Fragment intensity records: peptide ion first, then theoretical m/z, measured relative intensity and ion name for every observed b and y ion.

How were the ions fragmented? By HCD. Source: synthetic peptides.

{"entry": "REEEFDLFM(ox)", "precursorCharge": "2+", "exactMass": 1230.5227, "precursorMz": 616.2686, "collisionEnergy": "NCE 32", "masses": [166.053,286.151,313.122,403.669,415.194,426.206,544.236,691.305,806.332,919.416,1066.484], "heights": [71,1,33,1,3,2,9,5,100,52,25], "ion": ["y1","b2","y2","b6++","b3","y3","b4","b5","b6","b7","b8"]}

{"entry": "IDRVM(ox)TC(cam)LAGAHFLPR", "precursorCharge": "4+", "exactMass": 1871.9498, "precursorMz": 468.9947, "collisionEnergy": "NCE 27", "masses": [175.119,193.113,229.118,242.648,266.666,272.172,290.164,316.165,327.859,335.195,366.689,370.714,381.203,385.219,385.256,399.224,414.885,434.743,446.704,447.885,463.897,484.288,491.285,496.908,532.324,538.765,548.954,566.953,571.300,587.296,621.824,631.323,669.383,695.342,732.371,740.420,744.858,797.442,801.400,868.479,892.402,981.563], "heights": [2,1,2,1,1,6,1,5,1,12,3,2,1,1,5,11,1,30,2,1,1,3,26,2,15,1,14,3,13,100,8,5,6,1,3,1,2,7,1,5,3,1], "ion": ["y1","b3++","b2","b4++","y4++","y2","y8+++","b5++","y9+++","y5++","b6++","y6++","y10+++","b3","y3","y7++","y11+++","y8++","b7++","b12+++","y12+++","b4","y9++","b13+++","y4","b9++","y14+++","b15+++","y10++","y15+++","y11++","b5","y5","y12++","b6","y6","b13++","y7","b14++","y8","b7","y9"]}

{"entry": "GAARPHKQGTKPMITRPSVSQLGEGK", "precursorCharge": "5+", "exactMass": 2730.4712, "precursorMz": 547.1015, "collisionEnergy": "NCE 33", "masses": [129.066,147.113,195.603,204.134,252.145,295.662,316.174,333.177,356.204,359.709,378.216,390.198,410.567,423.738,452.249,453.257,454.247,491.942,501.267,502.773,503.282,533.956,566.820,577.658,590.316,615.347,629.344,629.841,631.341,639.020,672.030,672.042,680.867,686.383,701.053,714.728,743.739,751.903,781.434,800.430,800.441,846.469,1001.526], "heights": [13,22,2,92,4,8,2,8,19,60,18,64,18,20,4,2,8,6,2,24,59,42,100,4,61,5,7,31,8,9,30,30,8,56,38,8,59,41,6,57,57,4,5], "ion": ["b2","y1","y4++","y2","y5++","b6++","y6++","y3","b4","b7++","b11+++","y4","b12+++","b8++","b9++","b5","b13+++","b14+++","y10++","b10++","y5","y15+++","b11++","b16+++","b6","b12++","y18+++","y12++","y6","b18+++","y19+++","b19+++","b13++","y13++","b20+++","y20+++","b21+++","y14++","b22+++","y15++","b23+++","b8","y10"]}